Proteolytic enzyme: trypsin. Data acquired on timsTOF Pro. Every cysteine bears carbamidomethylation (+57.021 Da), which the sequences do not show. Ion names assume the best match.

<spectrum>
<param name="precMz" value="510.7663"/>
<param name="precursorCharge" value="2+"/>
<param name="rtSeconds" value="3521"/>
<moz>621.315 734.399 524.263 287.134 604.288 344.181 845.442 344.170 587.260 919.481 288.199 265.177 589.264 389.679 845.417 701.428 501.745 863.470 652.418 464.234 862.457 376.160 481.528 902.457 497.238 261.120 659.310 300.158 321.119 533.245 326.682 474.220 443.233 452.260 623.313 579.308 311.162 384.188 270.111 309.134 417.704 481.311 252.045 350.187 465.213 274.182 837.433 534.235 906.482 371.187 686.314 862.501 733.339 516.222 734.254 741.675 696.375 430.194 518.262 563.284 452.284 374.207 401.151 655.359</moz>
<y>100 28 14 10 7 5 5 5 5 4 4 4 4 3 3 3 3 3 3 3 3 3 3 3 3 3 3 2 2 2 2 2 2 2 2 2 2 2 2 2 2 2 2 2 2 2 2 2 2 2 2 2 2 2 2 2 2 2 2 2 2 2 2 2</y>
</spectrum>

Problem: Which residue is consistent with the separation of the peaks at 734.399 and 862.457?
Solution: That is a gap of 128.058, so it matches glutamine (Q) (residue mass 128.059).

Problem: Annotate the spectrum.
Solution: b3-NH3 (270.111) | b3 (287.134) | y4++ (311.162) | y2-NH3 (344.170) | int(LPY) (374.207) | y3 (524.263) | y4-NH3 (604.288) | y4 (621.315) | y5 (734.399) | y6 (862.457) | y7-NH3 (902.457) | y7 (919.481)

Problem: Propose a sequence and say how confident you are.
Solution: TGQLPYWR
How sure: secure, 99%

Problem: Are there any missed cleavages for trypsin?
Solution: None.

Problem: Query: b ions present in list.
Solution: b3.